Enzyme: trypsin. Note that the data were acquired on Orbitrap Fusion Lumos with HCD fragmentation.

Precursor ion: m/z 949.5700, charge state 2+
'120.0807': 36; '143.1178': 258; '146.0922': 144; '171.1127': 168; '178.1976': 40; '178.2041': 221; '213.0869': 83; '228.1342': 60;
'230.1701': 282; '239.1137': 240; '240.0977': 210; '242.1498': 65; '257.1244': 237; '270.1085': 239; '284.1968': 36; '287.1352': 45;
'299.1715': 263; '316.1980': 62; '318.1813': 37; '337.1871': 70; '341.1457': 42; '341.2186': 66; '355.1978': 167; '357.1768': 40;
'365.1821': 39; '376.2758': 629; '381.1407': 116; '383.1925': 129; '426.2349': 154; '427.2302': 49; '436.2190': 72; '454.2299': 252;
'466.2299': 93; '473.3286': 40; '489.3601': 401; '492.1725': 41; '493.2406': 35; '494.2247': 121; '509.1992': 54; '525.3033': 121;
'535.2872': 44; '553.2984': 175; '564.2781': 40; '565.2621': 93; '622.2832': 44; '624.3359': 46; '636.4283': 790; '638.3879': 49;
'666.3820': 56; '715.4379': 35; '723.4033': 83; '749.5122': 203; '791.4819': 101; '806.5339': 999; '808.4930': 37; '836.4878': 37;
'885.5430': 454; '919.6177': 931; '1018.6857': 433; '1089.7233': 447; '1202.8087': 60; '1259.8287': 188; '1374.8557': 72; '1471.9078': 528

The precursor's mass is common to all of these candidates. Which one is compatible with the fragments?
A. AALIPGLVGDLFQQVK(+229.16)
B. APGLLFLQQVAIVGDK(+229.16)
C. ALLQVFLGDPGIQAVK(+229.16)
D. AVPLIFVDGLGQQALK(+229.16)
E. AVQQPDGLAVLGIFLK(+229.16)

Select E (AVQQPDGLAVLGIFLK(+229.16)). Ion types: b and y; matched: 1 for A, 1 for B, 1 for C, 3 for D and 15 for E.

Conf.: near certain, 99%
Ions assigned: 120.0807 = F immonium, 143.1178 = a2, 171.1127 = b2, 213.0869 = int. PD, 228.1342 = int. VQ, 230.1701 = intact tag, 242.1498 = int. GLA, 257.1244 = int. QQ, 270.1085 = int. PDG, 284.1968 = int. LAV, 299.1715 = b3, 318.1813 = int. GIF, 341.1457 = int. QPD, 341.2186 = int. GLAV, 357.1768 = int. DGLA, 376.2758 = y1, 383.1925 = int. PDGL, 427.2302 = b4, 454.2299 = int. PDGLA, 489.3601 = y2, 553.2984 = int. PDGLAV, 622.2832 = b6-NH3, 636.4283 = y3, 749.5122 = y4, 791.4819 = y13-H2O^2, 806.5339 = y5, 919.6177 = y6, 1018.6857 = y7, 1089.7233 = y8, 1202.8087 = y9, 1259.8287 = y10, 1374.8557 = y11, 1471.9078 = y12